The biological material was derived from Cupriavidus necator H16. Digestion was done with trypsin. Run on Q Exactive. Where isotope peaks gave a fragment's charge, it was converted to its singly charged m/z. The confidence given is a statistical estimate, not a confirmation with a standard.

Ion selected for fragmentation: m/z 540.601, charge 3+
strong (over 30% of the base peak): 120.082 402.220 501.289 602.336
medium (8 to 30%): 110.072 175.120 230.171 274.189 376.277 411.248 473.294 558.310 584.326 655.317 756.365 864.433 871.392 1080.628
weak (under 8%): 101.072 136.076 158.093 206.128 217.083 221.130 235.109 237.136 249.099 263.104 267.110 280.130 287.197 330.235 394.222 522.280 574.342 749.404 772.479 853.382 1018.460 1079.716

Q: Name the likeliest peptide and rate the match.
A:
- [TMT6plex]-GDVTFDTDEHVR 0.99

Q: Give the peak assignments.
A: 175.120 is y1, 274.189 is y2, 411.248 is y3, 206.128 is y3(2+), 655.317 is y5, 756.365 is y6, 871.392 is y7, 1018.460 is y8, 402.220 is b2, 501.289 is b3, 602.336 is b4, 749.404 is b5, 864.433 is b6, 158.093 is y1-17, 394.222 is y3-17, 522.280 is y4-18, 853.382 is y7-18, 584.326 is b4-18, 473.294 is a3, 574.342 is a4, 217.083 is int. DT, 235.109 is int. FD-28, 237.136 is int. HV, 249.099 is int. EH-18, 263.104 is int. FD, 267.110 is int. EH, 110.072 is imm. H, 120.082 is imm. F, 230.171 is intact tag

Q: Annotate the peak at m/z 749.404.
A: The identity of the m/z 749.404 peak is b5: the first 5 residues (GDVTF), charge 1+.

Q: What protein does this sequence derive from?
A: Beta-ketothiolase BktB (bktB, Q0KBP1), residues 210 to 221.